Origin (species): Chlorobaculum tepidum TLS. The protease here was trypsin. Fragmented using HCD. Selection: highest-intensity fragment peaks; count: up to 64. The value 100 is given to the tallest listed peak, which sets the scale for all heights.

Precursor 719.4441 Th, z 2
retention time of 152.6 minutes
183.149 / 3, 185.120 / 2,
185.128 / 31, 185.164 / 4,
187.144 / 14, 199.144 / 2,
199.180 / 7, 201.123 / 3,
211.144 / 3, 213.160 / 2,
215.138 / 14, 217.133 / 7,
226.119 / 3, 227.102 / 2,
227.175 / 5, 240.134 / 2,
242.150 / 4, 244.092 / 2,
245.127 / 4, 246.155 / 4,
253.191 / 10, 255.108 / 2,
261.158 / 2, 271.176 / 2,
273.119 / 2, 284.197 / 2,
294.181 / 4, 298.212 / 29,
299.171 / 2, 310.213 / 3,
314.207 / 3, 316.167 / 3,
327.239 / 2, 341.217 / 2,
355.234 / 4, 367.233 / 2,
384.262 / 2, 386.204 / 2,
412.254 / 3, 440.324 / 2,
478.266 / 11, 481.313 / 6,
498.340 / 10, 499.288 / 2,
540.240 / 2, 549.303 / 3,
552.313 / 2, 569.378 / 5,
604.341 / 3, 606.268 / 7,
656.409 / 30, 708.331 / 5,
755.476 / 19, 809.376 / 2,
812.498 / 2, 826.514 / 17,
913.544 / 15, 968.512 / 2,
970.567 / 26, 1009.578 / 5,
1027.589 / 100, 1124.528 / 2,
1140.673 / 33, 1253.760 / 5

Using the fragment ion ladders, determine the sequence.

The precursor m/z of 719.4441 at charge 2+ translates to a neutral mass of 1436.874 Da.

Take water plus a proton (19.018) as the start and read the y series from the C-terminus:
y 498.340: +479.322 = a stretch that the mass alone does not identify
y 569.378: +71.038 = A
y 656.409: +87.031 = S
y 755.476: +99.067 = V
y 826.514: +71.038 = A
y 913.544: +87.030 = S
y 970.567: +57.023 = G
y 1027.589: +57.022 = G
y 1140.673: +113.084 = L/I
y 1253.760: +113.087 = L/I
From the last y ion to the whole peptide (MH+): 184.12 = perhaps A + L/I (order unknown)

Stepping through the b ions from the N-terminus, beginning from a proton (1.007):
b2 185.128: +184.121 = perhaps A + L/I (order unknown)
b3 298.212: +113.084 = L/I

What the steps support is [184.121]LLGGSAVSA[479.322]; they leave the rest open. Mass does not tell L from I, so L stands for either.

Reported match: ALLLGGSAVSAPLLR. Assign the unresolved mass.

- AL: calculated 184.121, observed 184.121
- PLLR: calculated 479.322, observed 479.322
Calculated mass 1436.871 Da; observed 1436.874 Da.

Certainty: 99%
Peak identities: y11 = 1027.589, y12 = 1140.673, b2 = 185.128, y6 = 656.409, b3 = 298.212, y10 = 970.567, y7 = 755.476, y8 = 826.514, y9 = 913.544, y4 = 498.340, internal LL-CO = 199.180, y4-NH3 = 481.313, y11-H2O = 1009.578, y5 = 569.378, internal LL = 227.175, y13 = 1253.760, internal PL = 211.144, internal PL-CO = 183.149, internal LLG = 284.197, y2-NH3 = 271.176, internal GGSA = 273.119, y3-NH3 = 384.262, internal LLGG = 341.217